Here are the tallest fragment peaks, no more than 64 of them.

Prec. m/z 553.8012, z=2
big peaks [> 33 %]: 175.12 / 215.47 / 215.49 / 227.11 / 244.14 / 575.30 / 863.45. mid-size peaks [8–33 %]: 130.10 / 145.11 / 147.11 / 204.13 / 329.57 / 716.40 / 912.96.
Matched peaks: 175.12 y1 +R | 863.45 y7 | 244.14 b2 +SR | 716.40 b6 | 227.11 b2-NH3
Peptide candidates: {"SRPYLVSER": "90%"}
Modified residues: none
Precursor error: -0.1 ppm
Explained intensity: 52%
Cleavages seen: 3 of 8
Precursor neutral mass: 1105.588 Da
Stretches of unproven order: S1-R2, P3-V6, S7-E8

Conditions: Species of origin: Mycobacterium tuberculosis. Experimental condition: material: cells; medium: Middlebrook 7H9 with OADC; extract: whole-cell lysate, in-gel trypsin digest. Proteins were digested with trypsin. Spectra were acquired on Q Exactive.